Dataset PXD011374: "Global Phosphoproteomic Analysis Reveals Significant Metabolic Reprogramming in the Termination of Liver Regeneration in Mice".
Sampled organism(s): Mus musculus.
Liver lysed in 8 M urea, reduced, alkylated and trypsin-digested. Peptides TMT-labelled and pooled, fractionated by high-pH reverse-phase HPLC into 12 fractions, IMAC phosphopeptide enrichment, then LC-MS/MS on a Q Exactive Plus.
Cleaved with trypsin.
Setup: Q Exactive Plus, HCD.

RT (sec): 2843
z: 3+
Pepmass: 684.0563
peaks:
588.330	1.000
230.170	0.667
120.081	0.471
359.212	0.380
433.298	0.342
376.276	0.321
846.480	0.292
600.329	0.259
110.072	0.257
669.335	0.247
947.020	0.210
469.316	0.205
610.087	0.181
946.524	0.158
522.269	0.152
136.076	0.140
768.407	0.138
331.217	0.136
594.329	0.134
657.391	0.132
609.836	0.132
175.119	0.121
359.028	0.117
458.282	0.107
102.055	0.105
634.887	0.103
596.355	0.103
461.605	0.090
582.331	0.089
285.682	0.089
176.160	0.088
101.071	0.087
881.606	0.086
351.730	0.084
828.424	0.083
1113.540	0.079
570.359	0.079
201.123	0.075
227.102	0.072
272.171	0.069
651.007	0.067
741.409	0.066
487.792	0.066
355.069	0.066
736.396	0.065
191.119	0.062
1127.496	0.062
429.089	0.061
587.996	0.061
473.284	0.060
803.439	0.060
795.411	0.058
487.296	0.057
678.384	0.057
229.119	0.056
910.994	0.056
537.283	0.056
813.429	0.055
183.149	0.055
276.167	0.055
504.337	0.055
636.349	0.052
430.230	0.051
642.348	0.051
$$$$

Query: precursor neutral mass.
Neutral mass = 3 × (m/z − 1.00728) = 2049.147 Da.

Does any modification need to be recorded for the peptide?
Yep: a TMT 6/10/11-plex tag on the N-terminus, a TMT 6/10/11-plex tag on K8 and a TMT 6/10/11-plex tag on K11.

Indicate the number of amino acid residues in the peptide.
11 amino acid residues.

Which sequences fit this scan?
1. [TMT6plex]-EPWVEQDK[TMT6plex]FGK[TMT6plex] [99%]

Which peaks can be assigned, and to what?
tag ion	230.17
immonium F	120.08
b1	359.21
y2	433.30
y1	376.28
y10++	846.48
y4++	469.32
a1	331.22
immonium E	102.06
immonium Q	101.07
b7	1113.54
b4	741.41
parent-NH3+++	678.38
b3	642.35